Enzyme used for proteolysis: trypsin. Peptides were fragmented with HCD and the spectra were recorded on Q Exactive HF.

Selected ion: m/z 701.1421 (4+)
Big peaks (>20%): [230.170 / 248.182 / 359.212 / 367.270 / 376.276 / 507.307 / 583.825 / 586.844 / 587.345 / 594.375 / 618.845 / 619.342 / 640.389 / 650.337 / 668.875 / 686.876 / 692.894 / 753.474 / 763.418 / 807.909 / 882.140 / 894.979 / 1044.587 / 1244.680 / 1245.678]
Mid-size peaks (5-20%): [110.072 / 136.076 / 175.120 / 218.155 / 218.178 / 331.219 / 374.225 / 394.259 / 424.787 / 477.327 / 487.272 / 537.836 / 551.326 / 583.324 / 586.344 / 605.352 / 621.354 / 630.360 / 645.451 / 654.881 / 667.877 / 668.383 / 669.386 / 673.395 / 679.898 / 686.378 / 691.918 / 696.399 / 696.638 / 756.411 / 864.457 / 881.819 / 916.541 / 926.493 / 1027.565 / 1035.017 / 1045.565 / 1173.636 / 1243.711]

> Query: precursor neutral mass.
Multiplying (m/z − 1.00728) by 4 gives a neutral mass of 2800.539 Da.

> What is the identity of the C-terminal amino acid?
Lysine (K)

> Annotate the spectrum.
376.276 = y1 +K(tmt) | 367.270 = y2^2+ +K(tmt) | 424.787 = y3^2+ +N(deam) | 537.836 = y5^2+ +PE | 594.375 = y6^2+ +L | 894.979 = y11^2+ | 359.212 = b1 +(tmt)-E | 394.259 = b3^2+ +AK(tmt) | 507.307 = b5^2+ +PE | 621.354 = b7^2+ +PM | 807.909 = b10^2+ +EED | 864.457 = b11^2+ +L | 1035.017 = b14^2+ +PEN(deam) | 331.219 = a1 | 696.638 = prec-H2O^4+ | 230.170 = cleaved tag

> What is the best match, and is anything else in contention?
#1 (tmt)-EAK(tmt)PEPMEEDLPEN(deam)K(tmt)K(tmt) (99%)

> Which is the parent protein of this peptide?
Stress-induced-phosphoprotein 1 (Stip1, O35814), residues 208 to 223.